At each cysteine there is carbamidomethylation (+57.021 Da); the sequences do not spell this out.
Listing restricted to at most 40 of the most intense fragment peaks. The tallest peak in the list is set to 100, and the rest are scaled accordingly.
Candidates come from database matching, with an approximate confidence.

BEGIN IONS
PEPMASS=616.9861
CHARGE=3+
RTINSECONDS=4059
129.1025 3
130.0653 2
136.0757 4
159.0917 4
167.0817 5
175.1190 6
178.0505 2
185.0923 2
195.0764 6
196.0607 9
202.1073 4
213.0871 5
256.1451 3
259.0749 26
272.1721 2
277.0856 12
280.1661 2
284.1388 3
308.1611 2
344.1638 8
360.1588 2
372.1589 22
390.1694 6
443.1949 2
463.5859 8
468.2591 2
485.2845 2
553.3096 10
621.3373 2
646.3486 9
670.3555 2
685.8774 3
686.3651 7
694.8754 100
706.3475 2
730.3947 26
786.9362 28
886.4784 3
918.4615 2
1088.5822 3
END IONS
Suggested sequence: EM(+15.99)LAPWGLASRFPTTR
How sure: 99%
Also possible: nothing close
Precursor mass error: +0.7 ppm
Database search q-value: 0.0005
Protein: Small heat shock protein heat shock protein 20 (HSP20, D7FUU6)
Species: Ectocarpus siliculosus
Order not fixed by the main ion series: E1-M2, G7-L8, A9-R11, F12-T15
Annotation:
159.0917: Imm-W
175.1190: y1
213.0871: b2-CH4SO
256.1451: int PW-CO
259.0749: b2-H2O
277.0856: b2
284.1388: int PW
372.1589: b3-H2O
390.1694: b3
443.1949: b4-H2O
468.2591: y8^2
553.3096: y10^2
621.3373: y5
646.3486: y11^2
686.3651: y12-NH3^2
694.8754: y12^2
730.3947: y13^2
786.9362: y14^2
1088.5822: y10-NH3

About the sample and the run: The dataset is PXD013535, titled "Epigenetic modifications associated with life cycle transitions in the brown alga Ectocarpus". Sample species: Ectocarpus siliculosus. The sample was digested using trypsin. Measured on Q Exactive HF-X (HCD).